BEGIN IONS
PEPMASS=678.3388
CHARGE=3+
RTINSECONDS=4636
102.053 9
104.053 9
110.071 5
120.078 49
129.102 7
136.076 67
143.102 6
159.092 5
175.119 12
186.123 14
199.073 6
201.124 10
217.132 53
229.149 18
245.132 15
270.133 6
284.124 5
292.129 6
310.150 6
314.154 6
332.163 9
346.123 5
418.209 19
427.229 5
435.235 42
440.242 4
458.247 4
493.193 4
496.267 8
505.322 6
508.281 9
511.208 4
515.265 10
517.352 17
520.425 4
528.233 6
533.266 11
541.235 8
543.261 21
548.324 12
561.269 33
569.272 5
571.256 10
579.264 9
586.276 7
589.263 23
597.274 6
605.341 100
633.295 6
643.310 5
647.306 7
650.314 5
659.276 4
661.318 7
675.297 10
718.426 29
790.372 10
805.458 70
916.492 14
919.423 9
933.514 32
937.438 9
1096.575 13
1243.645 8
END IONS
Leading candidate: MISLSEEFYQSLGLPYR [very high, 99%]
Mods: none
Elemental formula: C93H141N21O28S
Calculated monoisotopic mass: 2031.9976 Da
Mass error: -1.5 ppm
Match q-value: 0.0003
Observed mass: 2031.995 Da
Peak labels: y1 +R at 175.119, y3 +PY at 435.235, y4 +L at 548.324, y5 +G at 605.341, y6 +L at 718.426, y7 +S at 805.458, y8 +Q at 933.514, y9 +Y at 1096.575, y10 +F at 1243.645, b2 +MI at 245.132, b3 +S at 332.163, b6 +LSE at 661.318, b7 +E at 790.372, b8 +F at 937.438, y3-NH3 at 418.209, y8-NH3 at 916.492, b3-H2O at 314.154, b6-H2O at 643.310, b8-H2O at 919.423, internal IS at 201.124, internal YQ at 292.129, internal SEE at 346.123, internal SEEF at 493.193, imm M at 104.053, imm F at 120.078, imm Y at 136.076

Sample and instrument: The protein sample was treated with trypsin for digestion.